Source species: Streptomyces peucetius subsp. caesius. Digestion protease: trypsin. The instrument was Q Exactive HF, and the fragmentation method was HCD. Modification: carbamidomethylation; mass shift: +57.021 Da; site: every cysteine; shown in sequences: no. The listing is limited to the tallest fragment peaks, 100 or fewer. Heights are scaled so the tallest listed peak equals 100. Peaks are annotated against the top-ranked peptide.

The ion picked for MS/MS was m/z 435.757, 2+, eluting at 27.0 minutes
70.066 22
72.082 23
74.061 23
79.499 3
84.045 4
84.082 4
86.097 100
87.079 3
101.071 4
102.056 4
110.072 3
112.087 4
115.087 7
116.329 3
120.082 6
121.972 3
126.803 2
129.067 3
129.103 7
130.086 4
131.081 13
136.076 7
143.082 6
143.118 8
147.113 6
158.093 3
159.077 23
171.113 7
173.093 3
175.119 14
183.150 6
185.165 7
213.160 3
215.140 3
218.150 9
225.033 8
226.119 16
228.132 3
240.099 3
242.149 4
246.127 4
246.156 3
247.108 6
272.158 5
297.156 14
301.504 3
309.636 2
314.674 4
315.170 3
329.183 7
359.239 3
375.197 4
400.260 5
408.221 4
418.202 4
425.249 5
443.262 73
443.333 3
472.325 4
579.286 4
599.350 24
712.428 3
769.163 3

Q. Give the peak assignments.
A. y1 (147.113) | y2 (218.150) | y4 (443.262) | y6 (599.350) | y7 (712.428) | b2 (159.077) | b3 (272.158) | b4 (329.183) | y1-18 (129.103) | y1-17 (130.086) | y4-18 (425.249) | a1 (74.061) | a2 (131.081) | GL-28 internal (143.118) | GL internal (171.113) | PQ internal (226.119) | PQA internal (297.156) | imm P (70.066) | imm V (72.082) | imm Q-17 (84.045) | imm K-17 (84.082) | imm L/I (86.097) | imm Q (101.071)

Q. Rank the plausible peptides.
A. TGLGVPQAK
Probability correct: 0.99

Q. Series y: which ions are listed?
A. y1, y2, y4, y6 and y7.

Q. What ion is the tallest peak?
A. m/z 86.097 is imm L/I: the immonium ion of leucine or isoleucine.

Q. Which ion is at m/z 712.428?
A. m/z 712.428 = y7; the last 7 residues (LGVPQAK), charge 1+.

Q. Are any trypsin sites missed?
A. Zero.